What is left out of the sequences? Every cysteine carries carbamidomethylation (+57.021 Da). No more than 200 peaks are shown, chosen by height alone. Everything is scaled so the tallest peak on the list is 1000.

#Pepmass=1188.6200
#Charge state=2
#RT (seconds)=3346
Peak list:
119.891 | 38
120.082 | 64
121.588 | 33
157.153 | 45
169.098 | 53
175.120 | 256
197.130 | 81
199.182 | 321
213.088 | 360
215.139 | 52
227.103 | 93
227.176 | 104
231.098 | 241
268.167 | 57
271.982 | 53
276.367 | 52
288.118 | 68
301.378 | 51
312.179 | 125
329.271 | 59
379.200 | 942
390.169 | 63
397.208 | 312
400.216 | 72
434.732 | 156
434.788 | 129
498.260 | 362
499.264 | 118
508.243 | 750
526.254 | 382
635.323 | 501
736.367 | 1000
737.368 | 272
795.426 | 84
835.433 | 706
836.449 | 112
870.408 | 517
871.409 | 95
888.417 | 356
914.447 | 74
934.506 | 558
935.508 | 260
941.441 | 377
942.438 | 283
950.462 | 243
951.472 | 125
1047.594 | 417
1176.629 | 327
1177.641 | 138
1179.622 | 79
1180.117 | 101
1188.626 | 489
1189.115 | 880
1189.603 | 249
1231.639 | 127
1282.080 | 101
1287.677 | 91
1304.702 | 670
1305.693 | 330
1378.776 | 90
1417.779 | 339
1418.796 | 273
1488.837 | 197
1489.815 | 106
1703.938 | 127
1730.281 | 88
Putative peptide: [Gln->pyro-Glu]-QALTEFNTAIQEIVVTHWHR
Probability correct: 0.99
Mods: cyclisation to pyroglutamate on the N-terminus
Share of listed intensity explained: 71%
Protein: Endoribonuclease LACTB2 (LACTB2, Q53H82)
Location: 61-80
Organism: Homo sapiens
Observed mass: 2375.225 Da
Stretches of unproven order: Q1-T4
Fragment matches: 175.120 (y1), 312.179 (y2), 498.260 (y3), 635.323 (y4), 736.367 (y5), 835.433 (y6), 934.506 (y7), 1047.594 (y8), 1176.629 (y9), 1304.702 (y10), 1417.779 (y11), 1488.837 (y12), 795.426 (y13++), 1703.938 (y14), 397.208 (b4), 526.254 (b5), 888.417 (b8), 1287.677 (y10-NH3), 379.200 (b4-H2O), 508.243 (b5-H2O), 870.408 (b8-H2O), 941.441 (b9-H2O), 268.167 (a3), 1179.622 (prec-H2O++), 197.130 (LT-H2O internal), 213.088 (TE-H2O internal), 215.139 (LT internal), 231.098 (TE internal), 120.082 (F immonium), 499.264 (y3 M+1), 737.368 (y5 M+1), 871.409 (b8-H2O M+1), 935.508 (y7 M+1), 942.438 (b9-H2O M+1), 1177.641 (y9 M+1), 1180.117 (prec-H2O++ M+1)

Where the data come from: This one is from Homo sapiens. The sample was digested using trypsin. The peptide ions were fragmented by HCD.